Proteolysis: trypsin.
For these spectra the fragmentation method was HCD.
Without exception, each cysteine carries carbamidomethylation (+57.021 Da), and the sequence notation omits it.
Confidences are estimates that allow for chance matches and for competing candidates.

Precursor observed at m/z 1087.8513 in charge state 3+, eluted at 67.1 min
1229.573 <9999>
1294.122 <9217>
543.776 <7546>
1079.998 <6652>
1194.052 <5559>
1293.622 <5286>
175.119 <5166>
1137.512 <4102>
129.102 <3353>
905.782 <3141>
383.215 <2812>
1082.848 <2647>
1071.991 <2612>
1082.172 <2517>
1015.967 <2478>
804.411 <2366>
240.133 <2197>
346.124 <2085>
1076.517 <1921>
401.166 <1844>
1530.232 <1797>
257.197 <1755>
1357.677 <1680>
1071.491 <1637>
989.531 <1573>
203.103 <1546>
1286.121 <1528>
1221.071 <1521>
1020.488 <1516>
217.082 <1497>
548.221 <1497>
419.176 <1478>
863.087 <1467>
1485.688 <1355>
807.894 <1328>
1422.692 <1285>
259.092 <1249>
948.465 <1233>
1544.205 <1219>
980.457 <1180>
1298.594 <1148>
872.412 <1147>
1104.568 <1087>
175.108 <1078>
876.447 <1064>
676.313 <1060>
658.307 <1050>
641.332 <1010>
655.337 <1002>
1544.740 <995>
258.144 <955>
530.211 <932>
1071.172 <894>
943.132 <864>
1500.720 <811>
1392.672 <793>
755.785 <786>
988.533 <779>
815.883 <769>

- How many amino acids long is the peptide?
  Its length is 28 residues.

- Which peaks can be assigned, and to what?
  y1	175.119
y3	383.215
y9^2	543.776
y11^2	658.307
y13^2	807.894
y14^2	872.412
y16^2	980.457
y17^2	1015.967
y18^2	1079.998
y19^2	1137.512
y20^2	1194.052
y21^2	1229.573
y22^2	1293.622
y23^2	1357.677
y26^2	1530.232
y26^3	1020.488
b2	203.103
b4	419.176
b5	548.221
b6	676.313
b7	804.411
b9	988.533
b27^2	1544.205
y11-NH3	1298.594
y18-NH3^2	1071.491
y21-NH3^2	1221.071
b4-H2O	401.166
b5-H2O	530.211
b14-H2O	1500.720
b15-NH3^2	815.883
a2	175.108
prec-NH3^3	1082.172
int. SE	217.082
int. EK-H2O	240.133
int. KK	257.197
int. EK	258.144
int. EE	259.092
int. SEE	346.124
y18-NH3^2+i	1071.991
y22^2+i	1294.122

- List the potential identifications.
  TTSEEKKALDQASEEIWNDFREAAEAHR
Confidence: 0.99